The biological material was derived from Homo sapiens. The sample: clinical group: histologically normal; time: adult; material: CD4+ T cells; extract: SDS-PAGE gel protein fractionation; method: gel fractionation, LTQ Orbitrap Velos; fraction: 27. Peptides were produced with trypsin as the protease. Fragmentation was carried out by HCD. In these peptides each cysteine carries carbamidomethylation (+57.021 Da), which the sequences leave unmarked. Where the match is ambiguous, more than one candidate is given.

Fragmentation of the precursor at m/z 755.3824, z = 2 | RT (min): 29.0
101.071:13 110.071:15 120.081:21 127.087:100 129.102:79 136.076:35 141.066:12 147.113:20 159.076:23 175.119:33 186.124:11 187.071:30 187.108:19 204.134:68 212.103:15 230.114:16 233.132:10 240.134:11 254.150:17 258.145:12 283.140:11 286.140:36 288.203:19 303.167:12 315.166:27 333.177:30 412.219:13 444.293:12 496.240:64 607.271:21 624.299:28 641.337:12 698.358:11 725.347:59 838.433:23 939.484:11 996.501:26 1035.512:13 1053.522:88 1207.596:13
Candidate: ADVK[Carbamyl]GGTLTQYEGK
ID confidence: moderate, 70%
Not ruled out: [Carbamyl]-ADVKGGTLTQYEGK - very low, 25%
Localization is not certain.
Source protein: UTP--glucose-1-phosphate uridylyltransferase (UGP2, Q16851) | Organism: Homo sapiens | Neutral mass: 1508.750 Da
Marked peaks, assuming the first: y1 +K at 147.113, y2 +G at 204.134, y3 +E at 333.177, y4 +Y at 496.240, y5 +Q at 624.299, y6 +T at 725.347, y7 +L at 838.433, y8 +T at 939.484, y9 +G at 996.501, y10 +G at 1053.522, b2 +AD at 187.071, b3 +V at 286.140, y1-18 at 129.102, y2-18 at 186.124, y2-17 at 187.108, y3-18 at 315.166, y5-17 at 607.271, y10-18 at 1035.512, y11-17 at 1207.596, a2 at 159.076, a3 at 258.145, int TQ-18 at 212.103, int TQ at 230.114, imm. Q at 101.071, imm. Y at 136.076